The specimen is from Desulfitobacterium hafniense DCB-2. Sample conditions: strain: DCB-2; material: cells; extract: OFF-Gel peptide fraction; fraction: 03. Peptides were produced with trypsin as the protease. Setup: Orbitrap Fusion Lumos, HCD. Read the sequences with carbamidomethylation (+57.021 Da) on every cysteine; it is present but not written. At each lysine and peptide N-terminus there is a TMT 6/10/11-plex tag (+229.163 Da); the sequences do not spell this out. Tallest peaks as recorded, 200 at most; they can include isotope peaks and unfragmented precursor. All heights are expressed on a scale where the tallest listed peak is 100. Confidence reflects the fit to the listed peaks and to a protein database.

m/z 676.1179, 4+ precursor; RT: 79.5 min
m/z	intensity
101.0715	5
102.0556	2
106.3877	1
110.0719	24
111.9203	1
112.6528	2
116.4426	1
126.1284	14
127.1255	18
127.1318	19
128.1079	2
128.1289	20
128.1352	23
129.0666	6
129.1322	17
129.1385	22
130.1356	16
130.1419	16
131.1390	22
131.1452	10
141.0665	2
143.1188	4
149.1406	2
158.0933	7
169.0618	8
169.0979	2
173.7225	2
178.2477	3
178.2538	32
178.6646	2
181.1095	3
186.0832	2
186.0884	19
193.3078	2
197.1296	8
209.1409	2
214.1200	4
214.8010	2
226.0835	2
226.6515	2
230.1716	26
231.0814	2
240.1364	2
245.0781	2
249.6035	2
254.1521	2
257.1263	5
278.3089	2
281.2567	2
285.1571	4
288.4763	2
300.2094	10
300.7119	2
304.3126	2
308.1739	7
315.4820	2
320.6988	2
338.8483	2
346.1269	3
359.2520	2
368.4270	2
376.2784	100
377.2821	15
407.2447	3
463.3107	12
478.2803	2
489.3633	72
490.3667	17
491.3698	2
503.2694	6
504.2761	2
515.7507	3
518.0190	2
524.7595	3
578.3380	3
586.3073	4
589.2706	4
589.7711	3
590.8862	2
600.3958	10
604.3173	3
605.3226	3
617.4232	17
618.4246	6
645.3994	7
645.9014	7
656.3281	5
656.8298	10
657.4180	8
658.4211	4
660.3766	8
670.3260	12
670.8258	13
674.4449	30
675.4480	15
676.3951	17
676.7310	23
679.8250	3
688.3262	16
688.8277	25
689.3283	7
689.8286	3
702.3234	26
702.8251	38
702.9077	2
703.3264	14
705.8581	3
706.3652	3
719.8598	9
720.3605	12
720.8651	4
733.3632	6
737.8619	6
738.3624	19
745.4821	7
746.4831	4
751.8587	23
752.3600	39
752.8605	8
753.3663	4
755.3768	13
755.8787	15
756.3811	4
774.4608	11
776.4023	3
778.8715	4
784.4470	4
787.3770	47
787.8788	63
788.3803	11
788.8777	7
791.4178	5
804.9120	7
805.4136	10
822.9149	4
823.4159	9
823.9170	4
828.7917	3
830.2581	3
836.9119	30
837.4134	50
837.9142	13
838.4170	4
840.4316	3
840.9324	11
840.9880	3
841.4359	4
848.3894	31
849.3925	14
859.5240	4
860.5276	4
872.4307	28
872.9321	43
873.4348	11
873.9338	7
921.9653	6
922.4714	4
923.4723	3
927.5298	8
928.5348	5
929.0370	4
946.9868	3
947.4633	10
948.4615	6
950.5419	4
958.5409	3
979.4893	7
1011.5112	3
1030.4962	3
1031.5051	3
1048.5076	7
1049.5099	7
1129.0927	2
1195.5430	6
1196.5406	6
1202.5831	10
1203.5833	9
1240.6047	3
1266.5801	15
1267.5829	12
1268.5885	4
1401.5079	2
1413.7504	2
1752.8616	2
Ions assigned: 376.2784 y1; 489.3633 y2; 617.4232 y3; 674.4449 y4; 745.4821 y5; 859.5240 y6; 927.5298 y16^2; 503.2694 b3; 604.3173 b4; 733.3632 b5; 848.3894 b6; 947.4633 b7; 1048.5076 b8; 1195.5430 b9; 1266.5801 b10; 702.3234 b11^2; 751.8587 b12^2; 787.3770 b13^2; 836.9119 b14^2; 872.4307 b15^2; 921.9653 b16^2; 359.2520 y1-17; 600.3958 y3-17; 657.4180 y4-17; 586.3073 b4-18; 1030.4962 b8-18; 1202.5831 b10-64; 129.0666 internal AG; 158.0933 internal NA-28; 186.0884 internal NA; 214.1200 internal VN; 245.0781 internal ED; 257.1263 internal AGQ; 285.1571 internal AVN; 308.1739 internal AHV; 346.1269 internal TED; 407.2447 internal HVAV; 101.0715 imm(Q); 102.0556 imm(E); 110.0719 imm(H); 230.1716 cleaved tag; 126.1284 reporter; 127.1255 reporter; 127.1318 reporter; 128.1289 reporter; 128.1352 reporter; 129.1322 reporter; 129.1385 reporter; 130.1356 reporter; 130.1419 reporter; 131.1390 reporter; 131.1452 reporter; 377.2821 y1 isotope; 490.3667 y2 isotope; 491.3698 y2 2nd isotope; 504.2761 b3 isotope; 618.4246 y3 isotope; 658.4211 y4-17 isotope; 675.4480 y4 isotope; 702.8251 b11^2 isotope; 703.3264 b11^2 2nd isotope; 746.4831 y5 isotope; 752.3600 b12^2 isotope; 752.8605 b12^2 2nd isotope; 753.3663 b12^2 3rd isotope; 787.8788 b13^2 isotope; 788.3803 b13^2 2nd isotope; 788.8777 b13^2 3rd isotope; 837.4134 b14^2 isotope; 837.9142 b14^2 2nd isotope; 838.4170 b14^2 3rd isotope; 849.3925 b6 isotope; 860.5276 y6 isotope; 872.9321 b15^2 isotope; 873.4348 b15^2 2nd isotope; 873.9338 b15^2 3rd isotope; 922.4714 b16^2 isotope; 948.4615 b7 isotope; 1031.5051 b8-18 isotope; 1049.5099 b8 isotope; 1196.5406 b9 isotope; 1203.5833 b10-64 isotope; 1267.5829 b10 isotope; 1268.5885 b10 2nd isotope
ID: SGETEDVTM(ox)AHVAVAVNAGQIK
Confidence in the match: 0.99
Elemental formula: C109[13C]8H195N29[15N]2O39S; Theoretical neutral mass: 2700.4158 Da; Error: +9.9 ppm; Backbone bonds with an ion: 19 of 21; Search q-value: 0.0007; Protein: Enolase 2 (eno2, Q24MW5); Order taken from the database: S1-E3